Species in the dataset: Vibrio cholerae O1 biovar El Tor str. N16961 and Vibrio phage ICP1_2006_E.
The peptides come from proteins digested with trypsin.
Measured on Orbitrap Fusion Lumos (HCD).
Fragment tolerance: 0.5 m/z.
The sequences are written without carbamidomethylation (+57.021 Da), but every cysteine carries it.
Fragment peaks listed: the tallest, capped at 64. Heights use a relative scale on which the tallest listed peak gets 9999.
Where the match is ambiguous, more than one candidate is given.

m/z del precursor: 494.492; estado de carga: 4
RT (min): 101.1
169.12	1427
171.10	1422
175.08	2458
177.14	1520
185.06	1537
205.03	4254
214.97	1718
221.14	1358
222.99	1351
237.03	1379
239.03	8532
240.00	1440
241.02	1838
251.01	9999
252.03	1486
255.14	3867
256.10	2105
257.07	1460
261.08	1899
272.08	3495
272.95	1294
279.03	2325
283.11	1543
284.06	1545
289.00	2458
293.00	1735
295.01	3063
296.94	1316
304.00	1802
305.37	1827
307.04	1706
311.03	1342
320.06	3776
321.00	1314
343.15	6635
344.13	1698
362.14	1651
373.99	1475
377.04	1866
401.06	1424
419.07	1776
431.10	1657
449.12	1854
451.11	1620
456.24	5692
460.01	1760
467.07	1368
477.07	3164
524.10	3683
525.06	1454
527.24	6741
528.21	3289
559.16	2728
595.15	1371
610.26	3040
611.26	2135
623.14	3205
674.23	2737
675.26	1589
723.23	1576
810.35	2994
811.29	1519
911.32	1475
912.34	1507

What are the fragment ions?
527.24 y5 | 343.15 y3 | 456.24 y4 | 205.03 b2 | 320.06 b3 | 524.10 b5 | 272.08 y2 | 623.14 b6 | 674.23 y6 | 175.08 y1 | 449.12 b4-H2O | 675.26 y6+i | 525.06 b5+i | 595.15 a6 or b11(2+) | 467.07 b4

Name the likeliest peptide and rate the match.
1. M[Oxidation]GDFGVVDYTSLM[Oxidation]ALAPR - 0.99